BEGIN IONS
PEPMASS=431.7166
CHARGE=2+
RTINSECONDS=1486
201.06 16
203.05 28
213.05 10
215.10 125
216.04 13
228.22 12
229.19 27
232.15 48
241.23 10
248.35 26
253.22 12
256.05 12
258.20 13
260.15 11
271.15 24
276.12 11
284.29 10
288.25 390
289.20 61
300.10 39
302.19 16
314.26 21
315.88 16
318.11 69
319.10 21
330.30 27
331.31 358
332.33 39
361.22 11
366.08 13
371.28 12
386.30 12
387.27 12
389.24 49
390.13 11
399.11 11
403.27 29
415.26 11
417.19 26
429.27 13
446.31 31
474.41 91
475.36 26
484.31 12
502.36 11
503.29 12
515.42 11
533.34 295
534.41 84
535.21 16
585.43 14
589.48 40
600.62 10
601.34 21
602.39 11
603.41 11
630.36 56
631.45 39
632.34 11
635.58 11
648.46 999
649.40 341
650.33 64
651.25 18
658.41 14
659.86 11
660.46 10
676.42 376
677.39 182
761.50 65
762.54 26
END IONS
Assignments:
* 232.15 = y2+ +GR
* 331.31 = y3+ +V
* 446.31 = y4+ +D
* 533.34 = y5+ +S
* 648.46 = y6+ +D
* 761.50 = y7+ +L
* 330.30 = b3+ +TLD
* 417.19 = b4+ +S
* 314.26 = y3-NH3+
* 630.36 = y6-H2O+
* 534.41 = y5+ 13C
* 649.40 = y6+ 13C
* 762.54 = y7+ 13C
Suggested sequence: TLDSDVGR, 99%
Modifications: none | Formula: C34H59N11O15 | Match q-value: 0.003 | Neutral mass: 861.419 Da | Peptide ends: one end was not made by the enzyme

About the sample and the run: Sample origin: Arabidopsis thaliana. Sample details: genotype: DCS4 overexpression (Flag tag); treatment: immunoprecipitation bait DCS4 (Flag tag). The proteins underwent trypsin digestion. Instrument: Orbitrap Fusion; fragmentation: HCD. Expect fragment mass errors of up to 0.5 m/z.